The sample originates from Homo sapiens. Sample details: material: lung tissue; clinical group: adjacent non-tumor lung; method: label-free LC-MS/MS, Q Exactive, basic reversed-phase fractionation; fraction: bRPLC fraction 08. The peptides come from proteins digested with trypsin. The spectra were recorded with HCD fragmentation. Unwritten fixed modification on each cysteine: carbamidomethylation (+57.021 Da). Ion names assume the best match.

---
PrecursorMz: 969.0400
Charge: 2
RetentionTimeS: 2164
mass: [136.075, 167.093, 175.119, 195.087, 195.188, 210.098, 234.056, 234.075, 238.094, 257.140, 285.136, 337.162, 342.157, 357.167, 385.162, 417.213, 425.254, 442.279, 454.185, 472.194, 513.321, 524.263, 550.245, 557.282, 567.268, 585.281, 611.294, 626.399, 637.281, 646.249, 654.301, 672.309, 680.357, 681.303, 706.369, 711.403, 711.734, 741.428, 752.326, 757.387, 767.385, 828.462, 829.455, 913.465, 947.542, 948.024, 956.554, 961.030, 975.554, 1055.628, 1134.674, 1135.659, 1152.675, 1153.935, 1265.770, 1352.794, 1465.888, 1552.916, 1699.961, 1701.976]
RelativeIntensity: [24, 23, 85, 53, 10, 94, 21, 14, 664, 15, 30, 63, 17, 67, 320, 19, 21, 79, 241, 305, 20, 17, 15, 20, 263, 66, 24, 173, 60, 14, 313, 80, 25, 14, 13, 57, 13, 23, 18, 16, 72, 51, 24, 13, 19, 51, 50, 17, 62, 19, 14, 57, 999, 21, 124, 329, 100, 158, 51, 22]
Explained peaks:
| m/z | ion |
|---|---|
| 1152.68 | y11 |
| 238.09 | b2 |
| 1352.79 | y13 |
| 385.16 | b3 |
| 654.30 | b6-H2O |
| 472.19 | b4 |
| 567.27 | b5-H2O |
| 454.19 | b4-H2O |
| 626.40 | y6 |
| 1552.92 | y15 |
| 1265.77 | y12 |
| 1465.89 | y14 |
| 210.10 | a2 |
| 175.12 | y1 |
| 672.31 | b6 |
| 442.28 | y4 |
| 767.39 | b7-H2O |
| 357.17 | a3 |
| 585.28 | b5 |
| 1135.66 | y11-NH3 |
| 828.46 | y8 |
| 1699.96 | y16 |
| 956.55 | y9 |
| 285.14 | int(HF) |
| 741.43 | y7 |
| 425.25 | y4-NH3 |
| 513.32 | y5 |
| 557.28 | a5 |
| 1055.63 | y10 |
| 257.14 | int(HF-CO) |
| 1134.67 | y11-H2O |
Matches:
#1 [Carbamyl]-GHFSISIPVKSDIAPVAR (confidence 0.90)
Modified residues: carbamylation on the N-terminus
Molecular formula: C87H141N25O25
Calculated mass: 1936.0530 Da
Intensity explained: 87%
Source protein: Alpha-2-macroglobulin (A2M, P01023)
Protein's organism: Homo sapiens
Precursor neutral mass: 1936.065 Da
Order not fixed by the main ion series: G1-H2, P15-A17